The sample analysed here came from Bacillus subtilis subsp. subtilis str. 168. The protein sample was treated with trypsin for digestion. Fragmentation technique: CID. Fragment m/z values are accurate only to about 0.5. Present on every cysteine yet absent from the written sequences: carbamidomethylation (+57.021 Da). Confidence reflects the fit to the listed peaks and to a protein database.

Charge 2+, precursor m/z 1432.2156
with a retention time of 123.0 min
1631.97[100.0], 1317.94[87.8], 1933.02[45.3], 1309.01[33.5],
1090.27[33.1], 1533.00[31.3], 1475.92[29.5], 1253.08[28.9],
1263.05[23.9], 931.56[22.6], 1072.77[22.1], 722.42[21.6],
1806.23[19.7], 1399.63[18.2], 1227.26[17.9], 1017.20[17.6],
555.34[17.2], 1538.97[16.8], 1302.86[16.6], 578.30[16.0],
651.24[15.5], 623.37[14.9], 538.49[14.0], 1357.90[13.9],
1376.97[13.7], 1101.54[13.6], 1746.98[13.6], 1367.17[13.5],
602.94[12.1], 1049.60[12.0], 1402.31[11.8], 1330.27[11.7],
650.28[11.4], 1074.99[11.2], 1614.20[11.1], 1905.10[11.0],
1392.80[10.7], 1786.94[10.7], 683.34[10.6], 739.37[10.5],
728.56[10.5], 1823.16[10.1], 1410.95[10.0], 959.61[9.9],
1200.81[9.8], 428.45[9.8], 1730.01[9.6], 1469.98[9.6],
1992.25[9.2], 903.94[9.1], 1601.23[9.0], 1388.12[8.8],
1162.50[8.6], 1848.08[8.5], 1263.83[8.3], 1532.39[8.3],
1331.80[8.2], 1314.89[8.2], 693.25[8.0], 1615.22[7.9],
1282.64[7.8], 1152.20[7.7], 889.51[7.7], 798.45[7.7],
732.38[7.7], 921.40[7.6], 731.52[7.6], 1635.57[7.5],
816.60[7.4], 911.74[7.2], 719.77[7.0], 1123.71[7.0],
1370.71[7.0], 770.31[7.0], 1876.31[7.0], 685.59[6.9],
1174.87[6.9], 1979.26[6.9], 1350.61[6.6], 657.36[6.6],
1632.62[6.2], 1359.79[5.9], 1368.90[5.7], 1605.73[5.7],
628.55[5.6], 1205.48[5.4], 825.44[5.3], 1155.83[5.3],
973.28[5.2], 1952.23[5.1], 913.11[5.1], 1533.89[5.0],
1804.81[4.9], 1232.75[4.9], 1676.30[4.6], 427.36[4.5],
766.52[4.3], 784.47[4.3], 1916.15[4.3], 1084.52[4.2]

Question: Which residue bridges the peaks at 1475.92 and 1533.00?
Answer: The match is glycine (G): gap 57.08, residue mass 57.02.

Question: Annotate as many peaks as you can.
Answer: {"1049.60": "y9", "1376.97": "y13", "1475.92": "y14", "1533.00": "y15", "1631.97": "y16", "816.60": "y16 2+", "1746.98": "y17", "1933.02": "y19", "1090.27": "y21 2+", "1317.94": "y25 2+", "685.59": "b6", "784.47": "b7", "931.56": "b8", "1232.75": "b11", "1331.80": "b12", "427.36": "y4-H2O", "428.45": "y4-NH3", "728.56": "y7-H2O", "1359.79": "y13-NH3", "1730.01": "y17-NH3", "1916.15": "y19-NH3", "1309.01": "y25-H2O 2+", "555.34": "b5-NH3", "766.52": "b7-H2O", "1314.89": "b12-NH3", "1370.71": "b13-H2O", "1786.94": "a18", "1533.89": "y15 isotope"}

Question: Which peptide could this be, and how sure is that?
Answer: NDENVLVFGEDVGVNGGVFRATEGLQK 99%